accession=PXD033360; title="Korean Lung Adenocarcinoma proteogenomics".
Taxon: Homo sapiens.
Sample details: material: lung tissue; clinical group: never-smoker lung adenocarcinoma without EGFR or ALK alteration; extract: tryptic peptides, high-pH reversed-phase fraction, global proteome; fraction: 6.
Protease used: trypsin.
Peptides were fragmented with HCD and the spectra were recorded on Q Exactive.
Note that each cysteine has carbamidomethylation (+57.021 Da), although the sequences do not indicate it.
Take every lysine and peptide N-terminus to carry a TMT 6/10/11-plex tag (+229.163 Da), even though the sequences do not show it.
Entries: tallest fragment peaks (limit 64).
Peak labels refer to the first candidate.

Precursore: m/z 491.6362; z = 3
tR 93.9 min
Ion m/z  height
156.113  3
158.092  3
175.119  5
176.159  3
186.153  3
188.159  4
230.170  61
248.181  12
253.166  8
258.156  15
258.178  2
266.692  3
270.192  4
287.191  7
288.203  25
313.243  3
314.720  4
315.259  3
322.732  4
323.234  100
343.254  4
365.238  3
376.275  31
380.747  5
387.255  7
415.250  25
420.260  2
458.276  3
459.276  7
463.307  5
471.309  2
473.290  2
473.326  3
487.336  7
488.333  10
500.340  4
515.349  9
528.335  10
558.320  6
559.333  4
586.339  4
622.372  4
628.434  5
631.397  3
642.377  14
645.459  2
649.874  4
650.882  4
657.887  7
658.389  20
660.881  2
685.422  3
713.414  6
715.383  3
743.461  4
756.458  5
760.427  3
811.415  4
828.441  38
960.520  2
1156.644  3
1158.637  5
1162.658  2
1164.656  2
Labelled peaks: 230.170 intact tag, 258.178 y2-NH3^2+, 266.692 y2^2+, 270.192 int(LR), 287.191 b1, 314.720 y3-NH3^2+, 323.234 y3^2+, 376.275 y1, 380.747 y4^2+, 387.255 a2, 415.250 b2, 473.290 y6^2+, 500.340 a3, 515.349 y2-NH3, 528.335 b3, 628.434 y3-NH3, 642.377 b4, 645.459 y3, 685.422 a5, 713.414 b5, 743.461 y4-NH3, 811.415 b6-NH3, 828.441 b6
Peptide call: GQLNADLRK (firm, 99%)
Mods: only the fixed ones; Molecular formula: C58[13C]8H115N17[15N]2O18; Error: -0.6 ppm; Explained intensity: 62%; Cleavages seen: 8 of 8; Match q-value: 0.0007; Precursor neutral mass: 1471.887 Da; Specificity: one end was not made by the enzyme; Residues the ladder does not order: none